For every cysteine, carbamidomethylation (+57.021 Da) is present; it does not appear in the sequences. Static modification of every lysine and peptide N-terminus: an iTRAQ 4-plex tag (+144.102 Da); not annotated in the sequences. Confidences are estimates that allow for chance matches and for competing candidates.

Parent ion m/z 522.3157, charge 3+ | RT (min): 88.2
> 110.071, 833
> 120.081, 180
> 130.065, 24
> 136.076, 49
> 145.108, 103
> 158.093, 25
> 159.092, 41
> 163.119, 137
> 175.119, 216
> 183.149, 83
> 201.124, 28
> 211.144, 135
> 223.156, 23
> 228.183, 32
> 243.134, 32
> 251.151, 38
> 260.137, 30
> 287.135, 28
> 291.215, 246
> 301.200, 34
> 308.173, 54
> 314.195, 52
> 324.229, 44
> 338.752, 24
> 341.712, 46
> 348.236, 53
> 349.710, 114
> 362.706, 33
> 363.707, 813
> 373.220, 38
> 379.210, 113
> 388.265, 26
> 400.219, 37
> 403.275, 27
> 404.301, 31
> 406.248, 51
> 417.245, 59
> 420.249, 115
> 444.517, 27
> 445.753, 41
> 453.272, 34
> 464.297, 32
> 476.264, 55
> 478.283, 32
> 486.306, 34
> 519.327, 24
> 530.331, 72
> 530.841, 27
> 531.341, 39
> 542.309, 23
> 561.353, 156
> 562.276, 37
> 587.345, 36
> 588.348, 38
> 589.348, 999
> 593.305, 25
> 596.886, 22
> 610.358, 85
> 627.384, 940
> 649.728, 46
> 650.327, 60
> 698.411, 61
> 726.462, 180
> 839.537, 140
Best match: YAPLHLVPLIER (0.99)
Molecular formula: C72[13C]3H121N18[15N]O17
Theoretical neutral mass: 1563.9259 Da
Error: -0.4 ppm
Share of listed intensity explained: 73%
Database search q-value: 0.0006
Peaks accounted for: imm(H) = 110.071; imm(Y) = 136.076; cleaved tag = 145.108; y1-NH3 = 158.093; y1 = 175.119; internal-PL-CO = 183.149; internal-PL = 211.144; internal-LH-CO = 223.156; internal-IE = 243.134; internal-LH = 251.151; y2-NH3 = 287.135; b1 = 308.173; y5(2+) = 314.195; internal-PLI = 324.229; b5(2+) = 363.707; b2 = 379.210; y3-NH3 = 400.219; y3 = 417.245; b6(2+) = 420.249; internal-PLIE = 453.272; b3 = 476.264; y4 = 530.331; a4 = 561.353; b4 = 589.348; y5-NH3 = 610.358; y5 = 627.384; y7 = 839.537

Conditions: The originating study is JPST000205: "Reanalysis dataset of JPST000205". The sample comes from Homo sapiens. The sample: strain: HCT116; material: cells; health: colorectal cancer; itraq mix: metastatic clone (116, 117) vs non-metastatic parent clone (114, 115). Proteolysis was carried out with trypsin. Measured on LTQ Orbitrap Velos.